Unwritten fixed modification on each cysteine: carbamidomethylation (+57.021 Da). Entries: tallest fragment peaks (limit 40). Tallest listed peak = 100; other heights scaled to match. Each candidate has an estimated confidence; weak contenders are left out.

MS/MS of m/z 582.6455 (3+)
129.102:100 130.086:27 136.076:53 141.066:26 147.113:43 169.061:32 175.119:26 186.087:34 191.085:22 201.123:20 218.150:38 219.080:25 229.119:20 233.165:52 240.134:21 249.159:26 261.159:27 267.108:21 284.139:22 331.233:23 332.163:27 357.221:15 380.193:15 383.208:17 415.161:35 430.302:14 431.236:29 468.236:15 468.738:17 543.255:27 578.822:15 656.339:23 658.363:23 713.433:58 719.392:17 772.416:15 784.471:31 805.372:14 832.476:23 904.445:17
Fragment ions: 147.113 is y1 +K, 218.150 is y2 +A, 331.233 is y3 +L, 430.302 is y4 +V, 713.433 is y6 +PW, 357.221 is y6(2+), 784.471 is y7 +A, 578.822 is y10(2+) +DEK, 186.087 is b2 +AN, 129.102 is y1-H2O, 130.086 is y1-NH3, 201.123 is y2-NH3, 772.416 is y13-NH3(2+), 169.061 is b2-NH3, 383.208 is int(PWV), 136.076 is immonium Y
Call: ANQYIDEKAPWVLAK
Conf.: 99%
Molecular formula: C81H124N20O23
Matched intensity: 48%
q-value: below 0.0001
Source protein: Methionine--tRNA ligase (metG, B6EIY5)
Location: 451-465

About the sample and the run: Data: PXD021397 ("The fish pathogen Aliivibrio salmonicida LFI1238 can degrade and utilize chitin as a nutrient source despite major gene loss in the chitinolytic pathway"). In terms of species, the sample is from Aliivibrio salmonicida LFI1238. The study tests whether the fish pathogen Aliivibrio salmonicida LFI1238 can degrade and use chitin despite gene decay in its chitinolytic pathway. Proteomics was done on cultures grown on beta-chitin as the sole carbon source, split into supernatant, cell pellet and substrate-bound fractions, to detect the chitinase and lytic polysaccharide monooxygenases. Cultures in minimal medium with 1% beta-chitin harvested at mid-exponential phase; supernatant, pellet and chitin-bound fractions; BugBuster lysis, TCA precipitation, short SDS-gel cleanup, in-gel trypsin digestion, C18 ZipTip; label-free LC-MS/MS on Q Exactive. Conditions of this sample: strain: LFI1238; medium: minimal medium with 1% beta-chitin as sole carbon source; time: mid-exponential phase. Proteins were digested with trypsin. Instrument: Q Exactive (fragmentation by HCD).